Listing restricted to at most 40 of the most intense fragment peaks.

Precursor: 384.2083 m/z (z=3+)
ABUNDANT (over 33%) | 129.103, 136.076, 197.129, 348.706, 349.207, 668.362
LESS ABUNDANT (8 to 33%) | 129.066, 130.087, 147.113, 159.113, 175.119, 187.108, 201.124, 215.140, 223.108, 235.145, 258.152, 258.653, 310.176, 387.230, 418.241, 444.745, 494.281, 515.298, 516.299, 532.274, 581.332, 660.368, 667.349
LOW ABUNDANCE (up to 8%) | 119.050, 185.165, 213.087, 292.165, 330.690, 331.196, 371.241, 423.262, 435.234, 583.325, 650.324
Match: YVDLKNEAAK, 0.99
Modified residues: none | Formula: C51H83N13O17 | Matched intensity: 45% | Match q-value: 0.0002 | From protein: Angiotensin-converting enzyme (ace2, E7F9E5) | Protein's organism: Danio rerio | Neutral mass: 1149.603 Da | Residues whose order the peaks leave open: N6-A9
Identified fragments:
* 147.113 = y1
* 532.274 = y5
* 660.368 = y6
* 330.690 = y6²⁺
* 387.230 = y7²⁺
* 444.745 = y8²⁺
* 494.281 = y9²⁺
* 310.176 = b5²⁺
* 129.103 = y1-H2O
* 130.087 = y1-NH3
* 201.124 = y2-NH3
* 235.145 = a2
* 136.076 = imm. Y

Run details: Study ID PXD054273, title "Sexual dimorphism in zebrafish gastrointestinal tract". Sample species: Danio rerio. Sample conditions: material: gastrointestinal tract. Proteolysis: trypsin. The spectra come from Q Exactive HF, and fragmentation was by HCD.